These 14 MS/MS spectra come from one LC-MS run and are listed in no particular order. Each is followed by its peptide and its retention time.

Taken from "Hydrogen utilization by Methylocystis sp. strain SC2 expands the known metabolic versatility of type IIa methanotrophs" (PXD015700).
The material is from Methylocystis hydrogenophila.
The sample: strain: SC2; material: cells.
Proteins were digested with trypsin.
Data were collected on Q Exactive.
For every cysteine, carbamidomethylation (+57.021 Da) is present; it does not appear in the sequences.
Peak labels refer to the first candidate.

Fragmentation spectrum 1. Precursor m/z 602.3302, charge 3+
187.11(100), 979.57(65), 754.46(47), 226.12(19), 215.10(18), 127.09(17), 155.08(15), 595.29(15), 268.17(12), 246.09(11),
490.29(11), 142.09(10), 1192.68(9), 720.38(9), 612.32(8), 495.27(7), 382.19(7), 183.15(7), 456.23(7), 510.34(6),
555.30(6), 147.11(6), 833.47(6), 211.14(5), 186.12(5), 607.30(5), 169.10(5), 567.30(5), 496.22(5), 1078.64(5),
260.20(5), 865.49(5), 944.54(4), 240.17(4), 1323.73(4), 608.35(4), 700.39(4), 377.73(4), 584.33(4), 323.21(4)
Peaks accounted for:
* 127.09 = int. GP-CO
* 147.11 = y1
* 155.08 = int. GP
* 183.15 = int. PL-CO
* 187.11 = a2
* 211.14 = int. PL
* 215.10 = b2
* 226.12 = int. PQ
* 246.09 = int. MN
* 260.20 = y2
* 268.17 = int. GPL
* 377.73 = y6 2+
* 382.19 = int. PFH
* 456.23 = int. PLMN
* 490.29 = y8 2+
* 495.27 = int. PFHI
* 510.34 = y4
* 555.30 = int. PLMNV
* 595.29 = b6-H2O
* 607.30 = int. PQPFH
* 608.35 = int. PFHIL
* 720.38 = int. PQPFHI
* 754.46 = y6
* 865.49 = y7-NH3
* 979.57 = y8
* 1078.64 = y9
* 1192.68 = y10
* 1323.73 = y11
Putative peptide: DVGPLMNVPQPFHILK (prob. 99%)
RT: 96.9 min

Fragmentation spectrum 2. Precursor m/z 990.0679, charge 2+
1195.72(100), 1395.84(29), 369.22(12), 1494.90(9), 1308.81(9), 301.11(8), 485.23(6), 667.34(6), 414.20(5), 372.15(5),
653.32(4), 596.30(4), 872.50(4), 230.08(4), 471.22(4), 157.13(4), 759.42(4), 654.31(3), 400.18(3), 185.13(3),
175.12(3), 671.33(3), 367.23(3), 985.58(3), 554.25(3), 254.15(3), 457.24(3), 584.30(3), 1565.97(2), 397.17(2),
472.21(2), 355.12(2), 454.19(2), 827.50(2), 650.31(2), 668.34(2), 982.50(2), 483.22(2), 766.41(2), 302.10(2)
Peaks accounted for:
* 157.13 = a2
* 175.12 = y1
* 185.13 = b2
* 230.08 = int. ND
* 301.11 = int. NDA
* 369.22 = y3
* 397.17 = b4-NH3
* 400.18 = int. NDAV
* 414.20 = b4
* 457.24 = a5
* 485.23 = b5
* 584.30 = b6
* 653.32 = b7-H2O
* 654.31 = b7-NH3
* 671.33 = b7
* 759.42 = y6
* 766.41 = b8-H2O
* 872.50 = y7
* 985.58 = y8
* 1195.72 = y10
* 1308.81 = y11
* 1395.84 = y12
* 1494.90 = y13
Putative peptide: AINDAVSIPIIIYNIPPR (prob. 99%)
RT: 111.9 min

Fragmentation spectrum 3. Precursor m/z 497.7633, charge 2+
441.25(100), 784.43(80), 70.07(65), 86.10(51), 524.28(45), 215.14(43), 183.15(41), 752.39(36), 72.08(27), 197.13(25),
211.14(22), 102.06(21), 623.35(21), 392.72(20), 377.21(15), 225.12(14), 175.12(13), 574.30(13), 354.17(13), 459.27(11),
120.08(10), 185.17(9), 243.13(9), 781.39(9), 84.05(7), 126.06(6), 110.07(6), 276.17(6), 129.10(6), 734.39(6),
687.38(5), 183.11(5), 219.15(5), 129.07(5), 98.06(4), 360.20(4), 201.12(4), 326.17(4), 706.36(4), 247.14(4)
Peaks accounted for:
* 72.08 = imm(V)
* 84.05 = imm(E-H2O)
* 86.10 = imm(L/I)
* 102.06 = a1
* 120.08 = imm(F)
* 175.12 = y1
* 215.14 = a2
* 219.15 = int. VF-CO
* 225.12 = b2-H2O
* 243.13 = b2
* 247.14 = int. VF
* 276.17 = y2
* 354.17 = b3-H2O
* 377.21 = y3
* 524.28 = y4
* 623.35 = y5
* 734.39 = y6-H2O
* 752.39 = y6
Putative peptide: EIEVFTTR (prob. 99%)
Probable second peptide in the scan: LPPIDVGGAR [z=2] - b2 211.14, y4 360.20, y5 459.27, y6 574.30, y7 687.38, y8 784.43
RT: 51.5 min

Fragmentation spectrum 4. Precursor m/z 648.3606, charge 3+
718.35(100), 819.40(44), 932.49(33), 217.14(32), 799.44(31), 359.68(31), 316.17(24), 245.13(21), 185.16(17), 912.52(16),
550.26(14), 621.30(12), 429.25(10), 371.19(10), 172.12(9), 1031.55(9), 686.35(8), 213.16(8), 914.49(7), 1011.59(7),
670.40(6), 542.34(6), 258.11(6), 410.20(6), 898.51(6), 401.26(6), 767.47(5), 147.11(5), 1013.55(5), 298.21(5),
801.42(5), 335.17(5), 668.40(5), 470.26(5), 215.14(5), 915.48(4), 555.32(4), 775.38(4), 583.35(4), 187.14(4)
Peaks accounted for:
* 147.11 = y1
* 185.16 = int. LV-CO
* 187.14 = int. LT-CO
* 213.16 = int. LV
* 215.14 = int. LT
* 217.14 = a2
* 245.13 = b2
* 258.11 = int. GAE
* 298.21 = int. LAL
* 316.17 = b3
* 335.17 = y3
* 359.68 = y7 2+
* 371.19 = int. LGAE
* 401.26 = a4
* 410.20 = y8 2+
* 429.25 = b4
* 542.34 = b5
* 550.26 = y5
* 621.30 = y6
* 670.40 = b7
* 718.35 = y7
* 799.44 = b8
* 819.40 = y8
* 912.52 = b9
* 932.49 = y9
* 1011.59 = b10
* 1013.55 = y10-H2O
* 1031.55 = y10
Putative peptide: MLALLGAELVLTPASQGMK (prob. 98%)
RT: 115.2 min

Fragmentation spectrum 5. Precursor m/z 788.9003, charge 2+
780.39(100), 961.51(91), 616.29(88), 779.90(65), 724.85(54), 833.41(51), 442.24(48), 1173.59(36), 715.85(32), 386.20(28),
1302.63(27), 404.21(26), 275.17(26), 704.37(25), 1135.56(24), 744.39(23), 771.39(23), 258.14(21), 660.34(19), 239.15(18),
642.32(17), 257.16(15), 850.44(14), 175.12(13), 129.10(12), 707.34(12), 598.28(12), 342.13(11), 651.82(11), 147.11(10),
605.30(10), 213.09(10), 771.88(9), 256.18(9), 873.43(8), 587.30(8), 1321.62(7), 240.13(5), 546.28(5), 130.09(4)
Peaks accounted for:
* 129.10 = y1-H2O
* 130.09 = y1-NH3
* 147.11 = y1
* 213.09 = int. PD
* 239.15 = b2-NH3
* 256.18 = b2
* 257.16 = y2-H2O
* 258.14 = y2-NH3
* 275.17 = y2
* 342.13 = int. PDE
* 386.20 = y3-H2O
* 404.21 = y3
* 442.24 = b4
* 587.30 = b10 2+
* 598.28 = y5-H2O
* 605.30 = b5
* 616.29 = y5
* 651.82 = b11 2+
* 704.37 = b6
* 707.34 = b12-NH3 2+
* 715.85 = b12 2+
* 744.39 = y6
* 779.90 = p-H2O 2+
* 780.39 = p-NH3 2+
* 833.41 = b7
* 873.43 = y7
* 961.51 = b8
* 1135.56 = y9
* 1173.59 = b10
* 1302.63 = b11
* 1321.62 = y11
Putative peptide: VRADYVEKPDEQK (prob. 99%)
RT: 18.9 min

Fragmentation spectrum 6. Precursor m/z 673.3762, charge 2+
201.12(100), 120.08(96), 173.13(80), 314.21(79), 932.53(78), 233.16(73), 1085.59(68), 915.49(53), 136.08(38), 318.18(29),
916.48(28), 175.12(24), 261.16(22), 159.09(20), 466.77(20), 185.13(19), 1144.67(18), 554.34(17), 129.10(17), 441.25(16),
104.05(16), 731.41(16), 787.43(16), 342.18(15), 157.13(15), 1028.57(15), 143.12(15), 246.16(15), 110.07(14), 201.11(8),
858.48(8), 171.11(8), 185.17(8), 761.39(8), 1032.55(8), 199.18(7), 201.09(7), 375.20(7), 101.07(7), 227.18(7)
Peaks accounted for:
* 120.08 = imm(F)
* 175.12 = y1
* 233.16 = a2
* 246.16 = y2
* 261.16 = b2
* 318.18 = b3
* 375.20 = y3
* 787.43 = y7
* 858.48 = y8
* 915.49 = y9
* 1028.57 = y10
* 1085.59 = y11
Putative peptide: FIGLGADVVVEAR (prob. 99%)
RT: 118.1 min

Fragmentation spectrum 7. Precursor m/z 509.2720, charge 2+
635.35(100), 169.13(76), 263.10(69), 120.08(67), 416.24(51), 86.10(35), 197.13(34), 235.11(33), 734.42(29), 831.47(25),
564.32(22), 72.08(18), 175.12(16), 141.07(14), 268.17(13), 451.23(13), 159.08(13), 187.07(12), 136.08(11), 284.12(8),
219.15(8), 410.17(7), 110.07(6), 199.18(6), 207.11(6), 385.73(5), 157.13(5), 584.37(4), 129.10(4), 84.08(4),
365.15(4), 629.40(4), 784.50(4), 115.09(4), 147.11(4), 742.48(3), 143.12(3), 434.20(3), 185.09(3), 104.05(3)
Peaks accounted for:
* 72.08 = imm(V)
* 86.10 = imm(L/I)
* 120.08 = imm(F)
* 159.08 = a2
* 169.13 = int. PV-CO
* 175.12 = y1
* 187.07 = b2
* 197.13 = int. PV
* 268.17 = int. PVA
* 284.12 = b3
* 416.24 = y7 2+
* 434.20 = y3-NH3
* 451.23 = y3
* 564.32 = y4
* 635.35 = y5
* 734.42 = y6
* 831.47 = y7
Putative peptide: ADPVALFER (prob. 99%)
RT: 68.5 min

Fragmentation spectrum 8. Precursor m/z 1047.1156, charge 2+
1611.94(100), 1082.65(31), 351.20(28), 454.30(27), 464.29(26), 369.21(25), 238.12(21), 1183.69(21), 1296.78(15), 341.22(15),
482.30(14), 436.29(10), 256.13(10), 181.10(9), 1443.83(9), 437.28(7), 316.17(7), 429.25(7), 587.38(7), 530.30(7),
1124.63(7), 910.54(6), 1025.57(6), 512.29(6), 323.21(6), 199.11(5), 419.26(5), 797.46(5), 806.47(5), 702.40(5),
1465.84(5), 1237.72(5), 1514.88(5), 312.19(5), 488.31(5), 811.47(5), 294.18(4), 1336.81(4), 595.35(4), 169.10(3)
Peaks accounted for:
* 169.10 = int. PA
* 181.10 = int. PT-H2O
* 199.11 = int. PT
* 238.12 = int. GPT-H2O
* 256.13 = int. GPT
* 294.18 = int. PTL-H2O
* 312.19 = int. PTL
* 316.17 = int. PAF
* 341.22 = a4
* 351.20 = b4-H2O
* 369.21 = b4
* 429.25 = int. LPAF
* 454.30 = a5
* 464.29 = b5-H2O
* 482.30 = b5
* 488.31 = y4
* 530.30 = int. PAFLT
* 587.38 = y5
* 595.35 = int. PALVDV
* 702.40 = y6
* 797.46 = b8
* 806.47 = y15 2+
* 910.54 = b9
* 1082.65 = y10
* 1183.69 = y11
* 1296.78 = y12
* 1514.88 = y14
* 1611.94 = y15
Putative peptide: IGPTLPAFLTPALVDVLVEK (prob. 99%)
RT: 119.2 min

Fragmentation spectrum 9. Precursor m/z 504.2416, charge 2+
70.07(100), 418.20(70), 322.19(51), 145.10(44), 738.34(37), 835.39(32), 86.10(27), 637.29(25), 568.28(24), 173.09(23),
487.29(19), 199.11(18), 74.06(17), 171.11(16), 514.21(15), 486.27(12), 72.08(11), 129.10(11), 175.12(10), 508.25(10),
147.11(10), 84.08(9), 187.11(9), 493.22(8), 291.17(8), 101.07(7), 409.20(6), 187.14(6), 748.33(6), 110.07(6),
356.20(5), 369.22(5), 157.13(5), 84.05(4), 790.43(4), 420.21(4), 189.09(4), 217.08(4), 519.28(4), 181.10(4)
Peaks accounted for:
* 70.07 = imm(P)
* 74.06 = a1
* 84.05 = imm(E-H2O)
* 145.10 = a2
* 171.11 = int. PT-CO
* 173.09 = b2
* 175.12 = y1
* 181.10 = int. PT-H2O
* 199.11 = int. PT
* 322.19 = y2
* 409.20 = y7-H2O 2+
* 418.20 = y7 2+
* 508.25 = y4
* 514.21 = int. PTEAD
* 637.29 = y5
* 738.34 = y6
* 835.39 = y7
Putative peptide: TAPTEADFR (prob. 99%)
RT: 30.2 min

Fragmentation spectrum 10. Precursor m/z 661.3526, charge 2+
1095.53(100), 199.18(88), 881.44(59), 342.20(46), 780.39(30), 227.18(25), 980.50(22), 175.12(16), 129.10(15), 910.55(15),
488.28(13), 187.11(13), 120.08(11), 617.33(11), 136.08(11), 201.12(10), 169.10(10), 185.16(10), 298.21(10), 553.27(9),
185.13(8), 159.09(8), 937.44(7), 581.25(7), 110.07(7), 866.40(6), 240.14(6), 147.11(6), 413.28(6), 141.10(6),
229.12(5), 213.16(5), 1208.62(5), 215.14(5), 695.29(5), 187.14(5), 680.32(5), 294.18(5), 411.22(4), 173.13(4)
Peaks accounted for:
* 136.08 = imm(Y)
* 173.13 = int. VT-CO
* 175.12 = y1
* 185.13 = int. AL
* 199.18 = a2
* 201.12 = int. VT
* 227.18 = b2
* 229.12 = int. ID
* 342.20 = b3
* 488.28 = y4
* 617.33 = y5
* 780.39 = y6
* 881.44 = y7
* 980.50 = y8
* 1095.53 = y9
* 1208.62 = y10
Putative peptide: LIDVTYEALER (prob. 99%)
RT: 70.9 min

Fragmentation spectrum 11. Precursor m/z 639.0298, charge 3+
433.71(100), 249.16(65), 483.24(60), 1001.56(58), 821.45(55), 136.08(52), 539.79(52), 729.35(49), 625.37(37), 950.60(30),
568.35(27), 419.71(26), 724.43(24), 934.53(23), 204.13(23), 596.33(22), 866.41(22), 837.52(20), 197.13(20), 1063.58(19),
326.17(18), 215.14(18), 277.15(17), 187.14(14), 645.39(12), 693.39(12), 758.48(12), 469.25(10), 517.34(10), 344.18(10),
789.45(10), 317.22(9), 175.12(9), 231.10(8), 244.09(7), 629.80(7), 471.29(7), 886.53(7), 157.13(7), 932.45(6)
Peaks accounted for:
* 204.13 = y2
* 244.09 = int. GDA
* 317.22 = y3
* 433.71 = b8 2+
* 471.29 = y5
* 483.24 = b9 2+
* 539.79 = b10 2+
* 568.35 = y6
* 596.33 = b11 2+
* 625.37 = y7
* 724.43 = y8
* 729.35 = b7
* 837.52 = y9
* 866.41 = b8
* 950.60 = y10
Putative peptide: TRGDALDHVLLVGPPGLGK (prob. 99%)
Probable second peptide in the scan: YIDQIQSLIGK [z=2] - b2 277.15, y5 517.34, y6 645.39, y7 758.48, y8 886.53, y9 1001.56
RT: 75.8 min

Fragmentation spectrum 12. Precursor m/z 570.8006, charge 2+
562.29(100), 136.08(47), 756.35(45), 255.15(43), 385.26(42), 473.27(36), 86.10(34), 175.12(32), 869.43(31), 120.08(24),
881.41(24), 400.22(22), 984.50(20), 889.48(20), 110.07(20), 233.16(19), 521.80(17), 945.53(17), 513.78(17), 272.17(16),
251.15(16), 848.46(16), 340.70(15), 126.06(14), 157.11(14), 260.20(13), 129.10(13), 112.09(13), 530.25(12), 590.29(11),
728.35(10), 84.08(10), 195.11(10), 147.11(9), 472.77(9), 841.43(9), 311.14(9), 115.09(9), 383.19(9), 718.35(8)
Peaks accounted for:
* 86.10 = imm(L/I)
* 112.09 = imm(R-NH3)
* 157.11 = y1-H2O
* 175.12 = y1
* 255.15 = y2-NH3
* 272.17 = y2
* 385.26 = y3
* 530.25 = b5
* 562.29 = p-NH3 2+
* 728.35 = a7
* 756.35 = b7
* 841.43 = a8
* 869.43 = b8
* 984.50 = y9
Putative peptide: RGQGMPELPR (prob. 99%)
RT: 36.9 min

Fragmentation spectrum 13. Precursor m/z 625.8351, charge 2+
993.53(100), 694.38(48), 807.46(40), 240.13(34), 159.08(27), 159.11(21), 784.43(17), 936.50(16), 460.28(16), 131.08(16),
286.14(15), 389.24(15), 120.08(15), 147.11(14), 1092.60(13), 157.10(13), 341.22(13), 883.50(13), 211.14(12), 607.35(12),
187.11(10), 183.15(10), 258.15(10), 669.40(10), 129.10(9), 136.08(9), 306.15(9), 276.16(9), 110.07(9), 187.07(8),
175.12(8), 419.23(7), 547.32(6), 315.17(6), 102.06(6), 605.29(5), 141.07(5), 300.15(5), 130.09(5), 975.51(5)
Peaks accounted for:
* 102.06 = imm(E)
* 120.08 = imm(F)
* 129.10 = y1-H2O
* 130.09 = y1-NH3
* 131.08 = a2
* 141.07 = b2-H2O
* 147.11 = y1
* 157.10 = int. VG
* 159.08 = b2
* 159.11 = int. SV-CO
* 187.07 = int. GE
* 187.11 = int. SV
* 240.13 = b3-H2O
* 258.15 = b3
* 276.16 = y2
* 286.14 = int. VGE
* 300.15 = int. GEI
* 306.15 = int. SFA
* 315.17 = b4
* 389.24 = y3
* 419.23 = int. ISFA
* 460.28 = y4
* 607.35 = y5
* 694.38 = y6
* 807.46 = y7
* 936.50 = y8
* 975.51 = b10
* 993.53 = y9
* 1092.60 = y10
Putative peptide: ASVGEISFALEK (prob. 99%)
RT: 72.5 min

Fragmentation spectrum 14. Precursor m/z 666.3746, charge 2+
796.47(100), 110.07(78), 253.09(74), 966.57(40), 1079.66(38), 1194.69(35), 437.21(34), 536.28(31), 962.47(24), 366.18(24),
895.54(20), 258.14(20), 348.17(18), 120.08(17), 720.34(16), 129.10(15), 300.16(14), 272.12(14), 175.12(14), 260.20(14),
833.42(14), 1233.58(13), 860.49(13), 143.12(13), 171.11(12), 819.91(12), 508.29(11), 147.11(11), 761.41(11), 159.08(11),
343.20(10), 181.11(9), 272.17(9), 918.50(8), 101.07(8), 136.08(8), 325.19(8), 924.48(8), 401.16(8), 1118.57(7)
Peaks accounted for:
* 110.07 = imm(H)
* 143.12 = int. AV-CO
* 171.11 = int. AV
* 175.12 = y1
* 253.09 = b2
* 272.17 = y2
* 300.16 = int. DIA
* 348.17 = b3-H2O
* 366.18 = b3
* 437.21 = b4
* 508.29 = a5
* 536.28 = b5
* 796.47 = y7
* 895.54 = y8
* 966.57 = y9
* 1079.66 = y10
* 1194.69 = y11
Putative peptide: HDIAVPVNTIPR (prob. 99%)
RT: 53.6 min